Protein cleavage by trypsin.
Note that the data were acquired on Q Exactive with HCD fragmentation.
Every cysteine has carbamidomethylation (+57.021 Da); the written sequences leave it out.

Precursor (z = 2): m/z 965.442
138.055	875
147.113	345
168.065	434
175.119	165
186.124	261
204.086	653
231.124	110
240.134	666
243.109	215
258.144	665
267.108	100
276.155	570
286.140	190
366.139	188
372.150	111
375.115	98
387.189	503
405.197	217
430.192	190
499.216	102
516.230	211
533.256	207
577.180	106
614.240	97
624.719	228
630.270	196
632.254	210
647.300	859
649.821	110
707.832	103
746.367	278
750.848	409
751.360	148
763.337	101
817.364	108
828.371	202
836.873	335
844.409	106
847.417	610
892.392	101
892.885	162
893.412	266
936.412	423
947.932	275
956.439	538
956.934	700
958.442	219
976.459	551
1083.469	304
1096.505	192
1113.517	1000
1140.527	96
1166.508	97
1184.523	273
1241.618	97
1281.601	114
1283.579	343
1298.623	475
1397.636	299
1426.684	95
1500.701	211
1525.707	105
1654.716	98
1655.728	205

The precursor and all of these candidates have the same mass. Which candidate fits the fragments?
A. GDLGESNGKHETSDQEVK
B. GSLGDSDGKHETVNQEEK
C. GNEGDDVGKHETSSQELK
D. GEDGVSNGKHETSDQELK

Candidate B, GSLGDSDGKHETVNQEEK.

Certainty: 99%
Matched peaks: 147.11 (y1) | 186.12 (int. GK) | 240.13 (b3-H2O) | 243.11 (int. NQ) | 258.14 (b3) | 267.11 (int. HE) | 276.16 (y2) | 286.14 (int. LGD) | 372.15 (int. NQE) | 375.12 (int. GDSD) | 387.19 (y3-H2O) | 405.20 (y3) | 430.19 (b5) | 499.22 (b6-H2O) | 516.23 (y4-NH3) | 533.26 (y4) | 614.24 (b7-H2O) | 630.27 (y5-NH3) | 632.25 (b7) | 647.30 (y5) | 649.82 (y11^2) | 746.37 (y6) | 750.85 (y13^2) | 763.34 (b15^2) | 817.36 (b9) | 828.37 (y15-NH3^2) | 836.87 (y15^2) | 847.42 (y7) | 892.39 (b17^2) | 893.41 (y16^2) | 936.41 (b10-H2O) | 956.44 (prec-H2O^2) | 956.93 (prec-NH3^2) | 958.44 (y8-H2O) | 976.46 (y8) | 1083.47 (b11) | 1096.51 (y9-NH3) | 1113.52 (y9) | 1166.51 (b12-H2O) | 1184.52 (b12) | 1241.62 (y10) | 1281.60 (y11-NH3) | 1283.58 (b13) | 1298.62 (y11) | 1397.64 (b14) | 1500.70 (y13) | 1525.71 (b15) | 1654.72 (b16) | 1655.73 (y15-NH3)